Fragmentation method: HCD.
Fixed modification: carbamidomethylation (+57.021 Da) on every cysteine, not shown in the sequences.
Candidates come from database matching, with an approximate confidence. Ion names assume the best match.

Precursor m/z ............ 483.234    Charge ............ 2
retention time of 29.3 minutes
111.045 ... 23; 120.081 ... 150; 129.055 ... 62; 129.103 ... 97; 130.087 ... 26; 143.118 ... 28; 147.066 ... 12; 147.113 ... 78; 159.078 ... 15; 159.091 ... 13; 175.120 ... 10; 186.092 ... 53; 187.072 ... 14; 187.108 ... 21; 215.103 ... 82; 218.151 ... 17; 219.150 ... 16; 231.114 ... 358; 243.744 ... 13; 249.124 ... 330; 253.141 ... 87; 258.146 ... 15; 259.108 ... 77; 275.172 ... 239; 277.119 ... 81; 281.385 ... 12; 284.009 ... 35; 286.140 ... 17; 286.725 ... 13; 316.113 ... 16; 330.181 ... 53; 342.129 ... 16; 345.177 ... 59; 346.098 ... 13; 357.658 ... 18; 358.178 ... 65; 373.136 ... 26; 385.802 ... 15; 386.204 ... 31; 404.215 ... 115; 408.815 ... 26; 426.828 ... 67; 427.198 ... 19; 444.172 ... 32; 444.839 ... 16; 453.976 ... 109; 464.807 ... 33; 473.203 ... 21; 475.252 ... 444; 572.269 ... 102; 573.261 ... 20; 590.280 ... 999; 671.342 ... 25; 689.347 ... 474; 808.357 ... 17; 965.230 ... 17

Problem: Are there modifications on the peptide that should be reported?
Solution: Negative.

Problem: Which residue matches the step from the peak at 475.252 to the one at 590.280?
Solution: It works out to 115.028, which fits aspartate (D) (residue mass 115.027).

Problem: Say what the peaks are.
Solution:
y1: 147.113
y2: 218.151
y3: 275.172
y4: 404.215
y5: 475.252
y6: 590.280
y7: 689.347
y7²⁺: 345.177
b2: 277.119
y1-H2O: 129.103
y1-NH3: 130.087
y3-NH3: 258.146
y4-H2O: 386.204
y6-H2O: 572.269
y7-H2O: 671.342
b2-H2O: 259.108
b3-H2O: 358.178
b4-H2O: 473.203
a2: 249.124
internal-DA-CO: 159.078
internal-DA: 187.072
internal-VD-CO: 187.108
internal-VD: 215.103
internal-VDA: 286.140
internal-DAE: 316.113
internal-DAEG: 373.136
imm. F: 120.081

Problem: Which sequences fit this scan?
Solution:
- EFVDAEGAK (0.99)

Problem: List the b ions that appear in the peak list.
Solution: b2.

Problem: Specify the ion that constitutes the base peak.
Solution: The peak at m/z 590.280 is assigned to y6, which represents the last 6 residues (DAEGAK), charge 1+.

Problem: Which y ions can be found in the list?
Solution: y1, y2, y3, y4, y5, y6 and y7.